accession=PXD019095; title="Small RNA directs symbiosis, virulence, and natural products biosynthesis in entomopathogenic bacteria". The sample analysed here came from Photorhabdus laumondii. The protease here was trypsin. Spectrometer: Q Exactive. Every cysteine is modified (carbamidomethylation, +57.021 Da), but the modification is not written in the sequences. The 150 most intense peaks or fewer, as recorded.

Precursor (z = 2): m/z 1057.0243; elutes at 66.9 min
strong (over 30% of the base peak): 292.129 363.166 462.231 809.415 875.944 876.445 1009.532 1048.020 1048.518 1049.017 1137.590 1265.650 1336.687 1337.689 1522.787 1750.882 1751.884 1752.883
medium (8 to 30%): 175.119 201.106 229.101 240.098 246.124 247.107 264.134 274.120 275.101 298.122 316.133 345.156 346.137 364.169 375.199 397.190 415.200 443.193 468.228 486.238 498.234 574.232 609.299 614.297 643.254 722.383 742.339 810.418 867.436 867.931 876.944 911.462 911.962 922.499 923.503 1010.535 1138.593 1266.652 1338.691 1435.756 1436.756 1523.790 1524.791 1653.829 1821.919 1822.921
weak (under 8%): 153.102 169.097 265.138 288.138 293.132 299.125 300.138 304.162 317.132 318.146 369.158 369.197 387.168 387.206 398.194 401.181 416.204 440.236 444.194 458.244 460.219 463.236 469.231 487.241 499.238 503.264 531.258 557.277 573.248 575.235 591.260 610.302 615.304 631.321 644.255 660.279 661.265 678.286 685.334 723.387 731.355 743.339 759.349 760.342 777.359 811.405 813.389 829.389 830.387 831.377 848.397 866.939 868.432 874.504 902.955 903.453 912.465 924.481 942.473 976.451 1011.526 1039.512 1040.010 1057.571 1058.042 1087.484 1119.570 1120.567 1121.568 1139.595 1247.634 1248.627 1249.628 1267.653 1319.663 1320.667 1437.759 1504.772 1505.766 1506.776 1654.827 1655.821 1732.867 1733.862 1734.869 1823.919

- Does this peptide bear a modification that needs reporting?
  The answer is no.

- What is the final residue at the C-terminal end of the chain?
  R, arginine.

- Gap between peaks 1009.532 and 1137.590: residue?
  The gap equals 128.058 and corresponds to glutamine (Q), which has a residue mass of 128.059.

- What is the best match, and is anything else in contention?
  QYAPMSVAQQSLSLFSAER
Posterior probability: 0.99
Other contenders: -

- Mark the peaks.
  y12 1336.687
y16+i 1751.884
y16 1750.882
b3 363.166
y12+i 1337.689
parent-17^2 1048.518
y16^2+i 876.445
y9 1009.532
b2 292.129
y16^2 875.944
parent-18^2 1048.020
y11 1265.650
y10 1137.590
y7 809.415
parent-17^2+i 1049.017
y14 1522.787
y16+2i 1752.883
y4 462.231
a2 264.134
y11+i 1266.652
y5 609.299
y14+i 1523.790
y13 1435.756
y10+i 1138.593
int. PMS 316.133
int. PMS-18 298.122
y9+i 1010.535
b3-18 345.156
y16^2+2i 876.944
b4-17 443.193
y13+i 1436.756
y8 922.499
y12+2i 1338.691
y1 175.119
y17+i 1822.921
y17 1821.919
y17^2+i 911.962
y7+i 810.418
int. PM 229.101
int. PMSV 415.200
y16-17^2 867.436
y6 722.383
int. PMSVA 486.238
b2-17 275.101
b2-18 274.120
y17^2 911.462
int. PMSVAQ 614.297
b3+i 364.169
b5-17 574.232
b3-17 346.137
int. PM-28 201.106
y3 375.199
y16-17^2+i 867.931
y15 1653.829
y14+2i 1524.791
y8+i 923.503
y11-17 1248.627
y5+i 610.302
y11+2i 1267.653
y17^2+2i 912.465
y15+i 1654.827
y2 304.162
y12-17 1319.663
y17+2i 1823.919
b7-18 759.349
y10-17 1120.567
y13+2i 1437.759
b2+i 293.132
y6+i 723.387
y16-18^2 866.939
b6-17 661.265
b4-17+i 444.194
b7 777.359
y10+2i 1139.595
y4+i 463.236
y9+2i 1011.526
y12-17+i 1320.667
y11-17+i 1249.628
b7-18+i 760.342
y16-17 1733.862
b4 460.219
int. APM 300.138
b8-17 831.377
int. APMS 387.168
y17-17^2 902.955
b5-17+i 575.235
int. PMSVAQ+i 615.304
b5-18 573.248
y17-17^2+i 903.453
y14-17 1505.766
y11-18 1247.634
int. PMSVA+i 487.241
b5 591.260
y16-17^2+2i 868.432
int. AP 169.097
a2+i 265.138
b8-18 830.387
y15+2i 1655.821
b6 678.286
y10-17+i 1121.568
y16-17+i 1734.869
b6-18 660.279
b8 848.397
int. MSV 318.146
y10-18 1119.570
int. PMSV+i 416.204
int. PMS-18+i 299.125
y14-17+i 1506.776
int. PMS+i 317.132
b10-17 1087.484
b9 976.451
y16-18 1732.867

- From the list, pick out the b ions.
  b2, b3, b4, b5, b6, b7, b8 and b9.

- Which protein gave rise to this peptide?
  ATP synthase subunit alpha (atpA, Q7NA92), residues 435 to 453.

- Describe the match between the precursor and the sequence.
  Since the calculated m/z is 1057.0228, the error works out to +1.4 ppm.